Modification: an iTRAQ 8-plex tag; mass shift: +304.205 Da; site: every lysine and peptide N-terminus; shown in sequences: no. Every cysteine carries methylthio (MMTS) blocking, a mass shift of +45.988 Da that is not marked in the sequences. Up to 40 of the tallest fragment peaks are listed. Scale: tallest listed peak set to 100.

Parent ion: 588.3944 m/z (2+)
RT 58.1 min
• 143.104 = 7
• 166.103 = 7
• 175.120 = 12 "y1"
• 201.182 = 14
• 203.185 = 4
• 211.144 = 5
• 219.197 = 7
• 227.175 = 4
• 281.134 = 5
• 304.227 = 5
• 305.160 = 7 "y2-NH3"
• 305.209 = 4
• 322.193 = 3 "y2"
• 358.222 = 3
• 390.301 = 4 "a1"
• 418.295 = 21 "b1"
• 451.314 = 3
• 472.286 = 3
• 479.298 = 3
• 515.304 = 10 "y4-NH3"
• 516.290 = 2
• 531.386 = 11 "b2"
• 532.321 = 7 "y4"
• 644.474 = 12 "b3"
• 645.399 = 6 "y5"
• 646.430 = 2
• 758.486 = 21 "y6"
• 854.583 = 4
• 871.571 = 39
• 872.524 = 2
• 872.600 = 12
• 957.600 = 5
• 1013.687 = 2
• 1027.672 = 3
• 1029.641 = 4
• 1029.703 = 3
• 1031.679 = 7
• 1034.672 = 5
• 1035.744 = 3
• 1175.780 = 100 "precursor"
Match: LLLPLFR
Reliability: 0.50
Could also be: ILLPLFR 0.50
Measured neutral mass: 1174.774 Da

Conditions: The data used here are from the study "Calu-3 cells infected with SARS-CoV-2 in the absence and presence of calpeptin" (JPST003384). Species sampled: Homo sapiens. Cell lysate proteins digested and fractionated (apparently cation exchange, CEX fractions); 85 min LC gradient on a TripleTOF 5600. Sample details: strain: Calu-3; material: cells. The peptides come from proteins digested with trypsin. Mass spectrometer used: TripleTOF 5600.